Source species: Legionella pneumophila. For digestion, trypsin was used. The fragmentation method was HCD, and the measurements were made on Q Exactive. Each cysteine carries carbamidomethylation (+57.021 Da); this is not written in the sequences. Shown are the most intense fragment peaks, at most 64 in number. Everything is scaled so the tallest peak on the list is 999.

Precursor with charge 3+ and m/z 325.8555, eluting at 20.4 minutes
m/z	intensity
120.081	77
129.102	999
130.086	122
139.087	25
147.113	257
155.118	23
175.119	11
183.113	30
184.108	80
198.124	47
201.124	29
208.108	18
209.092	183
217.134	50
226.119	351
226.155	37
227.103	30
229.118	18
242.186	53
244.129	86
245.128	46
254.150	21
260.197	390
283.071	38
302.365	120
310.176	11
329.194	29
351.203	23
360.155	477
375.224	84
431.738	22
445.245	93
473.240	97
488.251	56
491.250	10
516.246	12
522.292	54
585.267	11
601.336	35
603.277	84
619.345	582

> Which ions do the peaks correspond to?
- imm(F), 120.081
- y1-18, 129.102
- y1-17, 130.086
- y1, 147.113
- a2, 201.124
- b2, 229.118
- y2-18, 242.186
- y2, 260.197
- y5^2+, 310.176
- internal PFD, 360.155
- y3, 375.224
- y7^2+, 431.738
- internal PFDI, 473.240
- internal DKPF, 488.251
- y4, 522.292
- b5, 601.336
- y5, 619.345

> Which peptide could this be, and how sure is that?
IDKPFDIK
Conf.: 99%